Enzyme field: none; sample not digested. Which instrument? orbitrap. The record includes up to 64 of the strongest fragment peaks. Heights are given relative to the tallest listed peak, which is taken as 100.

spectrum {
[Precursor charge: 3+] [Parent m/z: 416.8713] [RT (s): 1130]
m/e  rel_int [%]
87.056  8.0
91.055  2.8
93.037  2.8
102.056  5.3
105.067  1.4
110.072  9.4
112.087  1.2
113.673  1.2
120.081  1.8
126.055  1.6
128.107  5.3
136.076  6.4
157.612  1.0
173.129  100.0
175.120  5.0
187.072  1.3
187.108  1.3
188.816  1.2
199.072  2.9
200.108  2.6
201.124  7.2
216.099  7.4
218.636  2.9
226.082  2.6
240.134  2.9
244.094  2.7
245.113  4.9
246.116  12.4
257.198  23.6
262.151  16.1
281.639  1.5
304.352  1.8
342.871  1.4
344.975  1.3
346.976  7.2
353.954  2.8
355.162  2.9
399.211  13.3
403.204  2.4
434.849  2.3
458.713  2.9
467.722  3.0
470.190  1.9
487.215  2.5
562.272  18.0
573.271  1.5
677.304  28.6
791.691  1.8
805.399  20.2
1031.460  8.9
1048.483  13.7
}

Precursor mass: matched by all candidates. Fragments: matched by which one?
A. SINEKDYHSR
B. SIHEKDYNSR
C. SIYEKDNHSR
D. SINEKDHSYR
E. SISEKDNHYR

A, namely SINEKDYHSR.

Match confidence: secure
Interpreted peaks:
y1	175.12
y2	262.15
y3	399.21
y3^2	200.11
y4	562.27
y4^2	281.64
y5	677.30
y6	805.40
y6^2	403.20
y7^2	467.72
y8	1048.48
b2	201.12
y7-18^2	458.71
y8-17	1031.46
a2	173.13
int NE-28	216.10
int NE-18	226.08
int NE	244.09
int NEKD	487.22
imm(N)	87.06
imm(E)	102.06
imm(H)	110.07
imm(R-17)	112.09
imm(Y)	136.08